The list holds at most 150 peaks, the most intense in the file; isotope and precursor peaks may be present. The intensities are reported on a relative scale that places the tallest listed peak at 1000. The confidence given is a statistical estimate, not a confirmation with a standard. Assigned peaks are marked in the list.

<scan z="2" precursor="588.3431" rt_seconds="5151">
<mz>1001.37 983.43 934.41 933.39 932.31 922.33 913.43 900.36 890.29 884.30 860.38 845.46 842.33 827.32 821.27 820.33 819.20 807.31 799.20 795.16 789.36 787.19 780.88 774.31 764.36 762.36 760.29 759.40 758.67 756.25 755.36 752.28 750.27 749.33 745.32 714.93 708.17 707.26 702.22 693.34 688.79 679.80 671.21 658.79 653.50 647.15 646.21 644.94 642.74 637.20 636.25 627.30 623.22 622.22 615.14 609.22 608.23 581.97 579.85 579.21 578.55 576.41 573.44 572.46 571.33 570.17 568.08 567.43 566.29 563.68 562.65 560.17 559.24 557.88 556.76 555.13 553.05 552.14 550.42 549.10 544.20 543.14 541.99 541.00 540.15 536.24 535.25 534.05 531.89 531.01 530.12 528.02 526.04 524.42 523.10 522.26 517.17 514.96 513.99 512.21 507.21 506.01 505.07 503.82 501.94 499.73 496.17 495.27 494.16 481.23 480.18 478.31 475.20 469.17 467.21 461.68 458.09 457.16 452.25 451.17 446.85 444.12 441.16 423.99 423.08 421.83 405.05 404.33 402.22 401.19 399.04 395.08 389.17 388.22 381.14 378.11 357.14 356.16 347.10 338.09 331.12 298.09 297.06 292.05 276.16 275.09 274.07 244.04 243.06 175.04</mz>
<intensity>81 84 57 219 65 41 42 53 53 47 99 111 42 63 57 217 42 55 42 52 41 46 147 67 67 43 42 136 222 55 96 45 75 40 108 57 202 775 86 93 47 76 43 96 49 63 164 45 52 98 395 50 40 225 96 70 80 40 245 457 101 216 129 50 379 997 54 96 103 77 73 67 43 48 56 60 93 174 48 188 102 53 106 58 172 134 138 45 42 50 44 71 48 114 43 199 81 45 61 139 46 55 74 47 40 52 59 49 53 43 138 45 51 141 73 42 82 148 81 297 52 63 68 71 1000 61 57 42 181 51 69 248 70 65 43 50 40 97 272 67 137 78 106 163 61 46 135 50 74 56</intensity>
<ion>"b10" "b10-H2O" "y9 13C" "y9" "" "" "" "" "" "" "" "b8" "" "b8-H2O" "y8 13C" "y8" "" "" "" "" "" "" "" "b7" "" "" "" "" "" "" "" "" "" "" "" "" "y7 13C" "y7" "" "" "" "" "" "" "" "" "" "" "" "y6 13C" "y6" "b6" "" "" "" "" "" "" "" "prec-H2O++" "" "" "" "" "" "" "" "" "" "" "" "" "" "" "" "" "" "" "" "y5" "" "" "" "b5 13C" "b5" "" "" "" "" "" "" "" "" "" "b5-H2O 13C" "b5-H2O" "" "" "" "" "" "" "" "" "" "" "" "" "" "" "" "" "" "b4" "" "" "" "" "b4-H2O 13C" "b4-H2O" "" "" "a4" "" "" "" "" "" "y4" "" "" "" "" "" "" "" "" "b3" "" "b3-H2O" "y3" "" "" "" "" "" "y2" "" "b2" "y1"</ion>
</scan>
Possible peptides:
- EILIASFAGVR: 0.99
Mods: none
Elemental formula: C54H90N14O15
Calculated mass: 1174.6710 Da
Share of listed intensity explained: 30%
Protein's organism: Escherichia coli
Order not fixed by the main ion series: E1-I2

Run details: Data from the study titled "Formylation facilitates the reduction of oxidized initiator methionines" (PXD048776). The sample was prepared from Escherichia coli. Digestion enzyme: trypsin. Fragmentation: CID. Fragment m/z values are accurate only to about 0.5.